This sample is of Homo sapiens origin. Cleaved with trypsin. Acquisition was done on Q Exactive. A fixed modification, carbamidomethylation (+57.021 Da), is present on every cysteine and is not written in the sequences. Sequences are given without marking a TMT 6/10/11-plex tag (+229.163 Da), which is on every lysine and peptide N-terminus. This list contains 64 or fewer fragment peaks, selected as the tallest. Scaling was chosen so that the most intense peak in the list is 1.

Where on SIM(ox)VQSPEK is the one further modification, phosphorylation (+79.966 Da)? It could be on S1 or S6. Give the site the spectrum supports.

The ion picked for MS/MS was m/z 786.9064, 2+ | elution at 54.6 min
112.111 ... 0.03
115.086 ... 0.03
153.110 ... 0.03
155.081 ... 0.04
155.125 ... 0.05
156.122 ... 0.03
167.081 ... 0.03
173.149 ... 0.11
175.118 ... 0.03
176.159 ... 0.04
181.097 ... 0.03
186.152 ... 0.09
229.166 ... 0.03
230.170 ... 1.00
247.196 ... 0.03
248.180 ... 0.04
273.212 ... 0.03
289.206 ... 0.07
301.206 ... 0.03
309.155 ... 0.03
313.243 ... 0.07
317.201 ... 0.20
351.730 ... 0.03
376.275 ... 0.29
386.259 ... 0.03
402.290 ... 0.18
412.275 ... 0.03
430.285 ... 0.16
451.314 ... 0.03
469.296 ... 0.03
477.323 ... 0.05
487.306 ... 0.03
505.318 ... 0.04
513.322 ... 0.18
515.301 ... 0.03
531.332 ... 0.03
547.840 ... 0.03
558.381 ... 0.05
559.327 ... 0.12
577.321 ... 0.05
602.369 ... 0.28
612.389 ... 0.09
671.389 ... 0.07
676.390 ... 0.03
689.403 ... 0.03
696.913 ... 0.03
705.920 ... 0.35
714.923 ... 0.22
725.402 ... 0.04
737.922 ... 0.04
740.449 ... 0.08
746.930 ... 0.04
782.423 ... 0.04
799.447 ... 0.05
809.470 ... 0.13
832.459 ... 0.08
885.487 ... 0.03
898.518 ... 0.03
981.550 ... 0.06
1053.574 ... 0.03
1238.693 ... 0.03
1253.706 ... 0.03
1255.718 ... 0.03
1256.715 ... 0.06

b1 at 317.201, b2 at 430.285 and b3 at 577.321 will fit S6 but will not fit S1. The modified site is S6, giving SIM(ox)VQS(ph)PEK.

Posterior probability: 0.99
Fragment matches: whole tag at 230.170, a1 at 289.206, b1 at 317.201, y1 at 376.275, a2 at 402.290, b2-H2O at 412.275, b2 at 430.285, y2-H2O at 487.306, y2 at 505.318, b3-CH4SO at 513.322, b3 at 577.321, y3 at 602.369, b4-CH4SO at 612.389, y4-H3PO4 at 671.389, b4 at 676.390, precursor-H3PO4²⁺ at 737.922, b5-CH4SO at 740.449, y5-H3PO4 at 799.447, y6-H3PO4 at 898.518